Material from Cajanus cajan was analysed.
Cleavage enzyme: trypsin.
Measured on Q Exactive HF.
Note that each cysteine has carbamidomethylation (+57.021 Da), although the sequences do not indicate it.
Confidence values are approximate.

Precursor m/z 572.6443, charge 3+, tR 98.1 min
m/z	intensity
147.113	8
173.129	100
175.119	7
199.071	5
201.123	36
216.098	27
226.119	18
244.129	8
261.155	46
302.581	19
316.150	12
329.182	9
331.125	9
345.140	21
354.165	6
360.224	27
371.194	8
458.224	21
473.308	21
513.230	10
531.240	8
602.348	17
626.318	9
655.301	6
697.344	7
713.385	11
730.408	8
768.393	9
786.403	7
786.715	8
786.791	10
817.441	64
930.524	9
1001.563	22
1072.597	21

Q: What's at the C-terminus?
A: It is lysine (K).

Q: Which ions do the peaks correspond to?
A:
y(1) +K: 147.113
y(2) +N: 261.155
y(3) +V: 360.224
y(4) +I: 473.308
y(5) +E: 602.348
y(6) +Q: 730.408
y(7) +S: 817.441
y(8) +L: 930.524
y(9) +A: 1001.563
y(10) +A: 1072.597
b(2) +SL: 201.123
b(3) +D: 316.150
b(5) +SQ: 531.240
b(8) +IAA: 786.403
y(2)-NH3: 244.129
y(6)-NH3: 713.385
b(5)-H2O: 513.230
b(6)-H2O: 626.318
b(8)-H2O: 768.393
a(2): 173.129
internal SQ: 216.098
internal SQI: 329.182
internal DSQ: 331.125
internal SQE: 345.140
internal QEI: 371.194
internal LSQE: 458.224

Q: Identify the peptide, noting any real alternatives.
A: SLDSQIAALSQEIVNK
Confidence: 0.99

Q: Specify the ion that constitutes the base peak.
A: It is a(2) at m/z 173.129: the first 2 residues (SL), charge 1+, minus CO.

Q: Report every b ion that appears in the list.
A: b2, b3, b5 and b8.

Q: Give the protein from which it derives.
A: ATP synthase subunit b', chloroplastic (KK1_035149, A0A151RLH1), residues 194 to 209.